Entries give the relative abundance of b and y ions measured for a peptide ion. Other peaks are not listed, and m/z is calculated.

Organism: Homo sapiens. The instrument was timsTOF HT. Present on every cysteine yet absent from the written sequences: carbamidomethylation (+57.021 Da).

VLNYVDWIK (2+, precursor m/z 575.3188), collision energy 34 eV
213.1598 38 b2
260.1969 19 y2
327.2027 19 b3
446.2762 36 y3
490.2660 14 b4
561.3031 55 y4
660.3715 93 y5
704.3614 8 b6
823.4349 100 y6
890.4407 8 b7
937.4778 39 y7
1003.5247 7 b8
1050.5619 45 y8

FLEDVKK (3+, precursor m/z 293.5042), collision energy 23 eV
275.2078 68 y2
374.2762 39 y3
489.3031 75 y4
505.2293 38 b4
618.3457 100 y5

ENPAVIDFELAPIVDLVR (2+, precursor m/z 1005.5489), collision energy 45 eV
244.0928 11 b2
341.1456 9 b3
387.2714 25 y3
412.1827 51 b4
502.2984 29 y4
511.2511 60 b5
601.3668 9 y5
624.3351 21 b6
739.3621 21 b7
811.5036 100 y7
882.5407 56 y8
886.4305 13 b8
995.6248 12 y9
1015.4731 15 b9
1124.6674 18 y10
1128.5571 18 b10
1199.5942 17 b11
1271.7358 8 y11
1386.7627 25 y12
1499.8468 14 y13
1598.9152 22 y14

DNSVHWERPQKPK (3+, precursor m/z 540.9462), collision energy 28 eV
230.0771 9 b2
244.1656 27 y2
317.1092 27 b3
372.2605 7 y3
377.2401 21 y6++
416.1776 12 b4
441.7614 29 y7++
500.3191 14 y4
512.7334 13 b8++
534.8011 43 y8++
553.2365 42 b5
597.3719 10 y5
603.3306 100 y9++
625.2891 26 b10++
652.8647 9 y10++
689.3365 13 b11++
696.3807 95 y11++
737.8629 14 b12++
739.3158 10 b6
753.4022 20 y12++
753.4730 5 y6
868.3584 14 b7
882.5156 14 y7
1068.5948 17 y8
1249.5708 5 b10

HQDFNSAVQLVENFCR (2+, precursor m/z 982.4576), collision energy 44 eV
266.1248 54 b2
381.1517 78 b3
482.2180 59 y3
528.2202 76 b4
596.2609 100 y4
642.2631 37 b5
725.3035 39 y5
729.2951 61 b6
800.3322 85 b7
824.3719 52 y6
899.4006 83 b8
937.4560 37 y7
1027.4592 39 b9
1065.5146 41 y8
1140.5432 35 b10
1164.5830 37 y9
1235.6201 34 y10
1239.6117 60 b11
1368.6543 38 b12
1436.6951 69 y12

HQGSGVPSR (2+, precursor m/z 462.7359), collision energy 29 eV
266.1248 17 b2
359.2037 25 y3
602.3256 20 y6
659.3471 100 y7
787.4057 31 y8

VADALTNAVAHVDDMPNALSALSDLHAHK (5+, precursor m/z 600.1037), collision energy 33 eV
284.1717 43 y2
286.1397 58 b3
355.2088 20 y3
357.1768 27 b4
404.2090 35 y7++
460.7511 55 y8++
470.2609 34 b5
492.2677 47 y4
496.2696 44 y9++
532.2802 47 b11++
539.7856 100 y10++
571.3086 19 b6
596.3276 42 y11++
605.3518 24 y5
639.3279 22 b13++
685.3515 75 b7
696.8413 81 b14++
720.3787 48 y6
756.3887 20 b8
762.3616 48 b15++
802.9143 40 y15++
807.4108 53 y7
920.4948 52 y8
991.5320 20 y9
1063.5531 48 b11
1078.5640 15 y10
1191.6481 31 y11
1376.7280 20 y13
1392.6754 17 b14

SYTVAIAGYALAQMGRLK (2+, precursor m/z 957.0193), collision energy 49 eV
451.2187 63 b4
635.3399 98 b6
916.5397 60 y8
1278.6987 65 y12
1462.8198 100 y14

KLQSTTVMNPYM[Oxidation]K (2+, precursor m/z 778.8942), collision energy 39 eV
370.2449 37 b3
457.2769 86 b4
554.2643 100 y4
668.3073 41 y5
758.4407 31 b7
799.3477 36 y6
889.4811 35 b8
999.4638 20 y8
1003.5241 57 b9
1100.5115 24 y9
1187.5435 31 y10
1263.6401 36 b11
1315.6021 34 y11

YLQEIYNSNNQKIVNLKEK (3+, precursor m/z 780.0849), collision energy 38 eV
276.1554 35 y2
277.1547 28 b2
405.2133 41 b3
534.2559 67 b4
607.3668 66 y10++
707.9042 45 y12++
843.5298 49 y7
846.4574 38 y14++
902.9995 42 y15++
967.5207 100 y16++
968.0021 17 b16++
1031.5500 66 y17++
1032.0497 31 b17++
1088.0920 44 y18++

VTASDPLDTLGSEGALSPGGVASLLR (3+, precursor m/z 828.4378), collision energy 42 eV
201.1234 6 b2
272.1605 9 b3
288.2030 3 y2
359.1925 8 b4
401.2871 7 y3
435.2638 49 y9++
474.2195 21 b5
478.7798 23 y10++
488.3191 3 y4
535.3218 6 y11++
559.3562 12 y5
571.2722 4 b6
599.3511 6 y13++
658.4246 9 y6
684.3563 21 b7
715.4461 7 y7
735.8992 5 y16++
772.4676 25 y8
799.3832 9 b8
842.9650 8 y18++
869.5203 100 y9
900.4309 8 b9
900.4785 3 y19++
956.5524 43 y10
1005.5469 8 y21++
1013.5150 8 b10
1069.6365 9 y11
1070.5364 6 b11
1106.5764 4 y23++
1140.6736 4 y12
1157.5685 4 b12
1197.6949 6 y13
1286.6111 3 b13
1326.7375 3 y14
1343.6326 4 b14
1413.7697 3 y15
1414.6697 7 b15
1470.7911 6 y16
1527.7537 3 b16

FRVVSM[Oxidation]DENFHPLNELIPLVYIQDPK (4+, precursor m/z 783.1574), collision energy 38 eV
244.1656 81 y2
403.2452 43 b3
487.2511 67 y4
502.3136 37 b4
536.8055 99 y9++
600.3351 22 y5
689.8141 47 b11++
736.3810 33 b6
763.3985 100 y6
794.8824 54 b13++
851.4080 54 b7
851.9039 64 b14++
862.4669 40 y7
916.4252 62 b15++
972.9673 85 b16++
975.5510 30 y8
980.4506 60 b8
1029.5093 72 b17++
1072.6038 40 y9
1094.4935 72 b9
1134.5778 47 b19++
1271.1383 35 y21++
1378.6208 29 b11